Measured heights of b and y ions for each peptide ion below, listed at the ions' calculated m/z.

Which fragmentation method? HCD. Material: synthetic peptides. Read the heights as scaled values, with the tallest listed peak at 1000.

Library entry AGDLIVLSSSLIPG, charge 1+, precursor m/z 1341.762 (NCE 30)
244.093;90 (b3+)
357.177;380 (b4+)
470.261;660 (b5+)
569.329;1000 (b6+)
682.413;620 (b7+)
769.445;430 (b8+)
856.477;150 (b9+)
943.509;170 (b10+)

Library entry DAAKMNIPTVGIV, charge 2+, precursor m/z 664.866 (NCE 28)
118.086;60 (y1+)
187.071;70 (b2+)
231.170;180 (y2+)
258.108;40 (b3+)
288.192;90 (y3+)
386.203;30 (b4+)
387.260;70 (y4+)
421.215;70 (b8++)
471.739;130 (b9++)
517.244;40 (b5+)
521.273;60 (b10++)
549.784;490 (b11++)
585.361;740 (y6+)
606.326;70 (b12++)
631.287;130 (b6+)
698.445;30 (y7+)
744.371;1000 (b7+)
942.471;230 (b9+)
1041.540;210 (b10+)
1071.623;20 (y10+)
1098.561;880 (b11+)
1211.645;20 (b12+)

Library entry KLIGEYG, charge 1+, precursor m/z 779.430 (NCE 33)
239.103;750 (y2+)
242.186;300 (b2+)
355.270;1000 (b3+)
368.145;80 (y3+)
412.292;220 (b4+)
425.167;140 (y4+)
538.251;380 (y5+)
541.334;800 (b5+)
651.335;90 (y6+)
704.398;440 (b6+)

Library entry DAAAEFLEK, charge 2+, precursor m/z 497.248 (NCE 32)
147.113;160 (y1+)
187.071;860 (b2+)
258.108;220 (b3+)
276.155;180 (y2+)
329.146;40 (b4+)
389.239;200 (y3+)
458.188;10 (b5+)
536.308;310 (y4+)
665.350;440 (y5+)
736.388;760 (y6+)
807.425;1000 (y7+)
878.462;80 (y8+)

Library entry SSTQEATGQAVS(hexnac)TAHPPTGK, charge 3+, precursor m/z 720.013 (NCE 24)
175.071;110 (b2+)
404.178;190 (b4+)
499.287;80 (y5+)
533.220;280 (b5+)
604.257;180 (b6+)
705.305;90 (b7+)
727.368;460 (y13++)
777.892;630 (y14++)
813.410;970 (y15++)
877.931;1000 (y16++)
941.961;220 (y17++)
992.485;190 (y18++)

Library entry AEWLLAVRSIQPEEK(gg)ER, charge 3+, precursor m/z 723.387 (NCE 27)
175.119;10 (y1+)
201.087;80 (b2+)
387.166;230 (b3+)
451.222;160 (y6++)
470.274;10 (b8++)
500.250;120 (b4+)
546.299;20 (y3+)
613.334;50 (b5+)
675.342;30 (y4+)
684.372;30 (b6+)
693.360;80 (y10++)
742.894;210 (y11++)
778.413;660 (y12++)
804.385;20 (y5+)
834.955;1000 (y13++)
891.497;480 (y14++)
901.437;360 (y6+)
939.541;20 (b8+)
984.537;280 (y15++)
1026.573;30 (b9+)
1029.496;60 (y7+)
1139.657;50 (b10+)
1229.612;10 (y9+)
1267.716;60 (b11+)

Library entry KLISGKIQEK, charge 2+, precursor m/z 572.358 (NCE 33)
147.113;200 (y1+)
242.186;171 (b2+)
276.155;114 (y2+)
355.270;171 (b3+)
395.227;71 (y7++)
404.214;157 (y3+)
442.302;29 (b4+)
451.769;129 (y8++)
499.324;171 (b5+)
508.311;129 (y9++)
517.298;143 (y4+)
645.393;43 (y5+)
702.414;257 (y6+)
789.446;842 (y7+)
868.561;71 (b8+)
902.531;1000 (y8+)
997.604;86 (b9+)
1015.615;471 (y9+)

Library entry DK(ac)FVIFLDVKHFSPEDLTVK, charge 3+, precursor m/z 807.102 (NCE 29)
147.113;90 (y1+)
246.181;60 (y2+)
286.140;1000 (b2+)
347.229;80 (y3+)
433.208;760 (b3+)
460.313;120 (y4+)
532.277;240 (b4+)
575.340;20 (y5+)
586.801;120 (y10++)
645.361;70 (b5+)
650.848;50 (y11++)
700.383;120 (y12++)
757.896;110 (y13++)
792.429;20 (b6+)
801.435;160 (y7+)
814.438;160 (y14++)
887.972;520 (y15++)
888.467;710 (y8+)
944.514;720 (y16++)
994.049;570 (y17++)
1035.536;150 (y9+)
1067.583;740 (y18++)
1172.595;290 (y10+)
1300.690;90 (y11+)
1399.758;20 (y12+)
1514.785;30 (y13+)

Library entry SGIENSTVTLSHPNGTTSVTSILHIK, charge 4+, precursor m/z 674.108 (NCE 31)
145.061;60 (b2+)
147.113;200 (y1+)
258.145;490 (b3+)
260.197;180 (y2+)
355.732;50 (y6++)
387.187;260 (b4+)
397.256;390 (y3+)
406.255;210 (y7++)
501.230;80 (b5+)
510.340;520 (y4+)
588.262;70 (b6+)
623.424;430 (y5+)
689.310;40 (b7+)
710.456;780 (y6+)
734.412;190 (y14++)
802.941;110 (y15++)
811.504;930 (y7+)
846.457;160 (y16++)
889.426;70 (b9+)
902.999;130 (y17++)
910.572;140 (y8+)
953.523;1000 (y18++)
997.604;190 (y9+)
1003.057;420 (y19++)
1053.581;290 (y20++)
1097.097;160 (y21++)
1098.652;90 (y10+)
1256.721;50 (y12+)
1467.817;180 (y14+)

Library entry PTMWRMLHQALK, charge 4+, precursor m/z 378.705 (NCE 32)
147.113;1000 (y1+)
199.108;210 (b2+)
260.197;430 (y2+)
298.679;90 (y5++)
330.148;30 (b3+)
331.234;320 (y3+)
336.668;310 (b5++)
351.842;30 (b8+++)
394.528;100 (b9+++)
402.188;150 (b6++)
418.207;60 (b10+++)
438.570;80 (y10+++)
458.730;60 (b7++)
459.293;210 (y4+)
472.253;60 (y11+++)
498.792;50 (y8++)
527.260;270 (b8++)
591.289;100 (b9++)
591.832;440 (y9++)
596.352;130 (y5+)
626.808;30 (b10++)
657.352;150 (y10++)
672.329;120 (b5+)
709.436;30 (y6+)
803.369;130 (b6+)
840.476;40 (y7+)
916.453;220 (b7+)
1053.512;60 (b8+)

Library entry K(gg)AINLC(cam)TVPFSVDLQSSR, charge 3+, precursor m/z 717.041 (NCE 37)
175.119;80 (y1+)
262.151;40 (y2+)
271.158;20 (b4++)
314.182;60 (b2+)
327.700;20 (b5++)
349.183;70 (y3+)
427.266;110 (b3+)
477.242;100 (y4+)
541.309;320 (b4+)
568.291;50 (y10++)
590.326;430 (y5+)
654.393;210 (b5+)
705.353;270 (y6+)
804.421;150 (y7+)
814.424;60 (b6+)
891.453;530 (y8+)
915.472;100 (b7+)
1014.540;50 (b8+)
1038.521;240 (y9+)
1135.574;1000 (y10+)
1234.643;20 (y11+)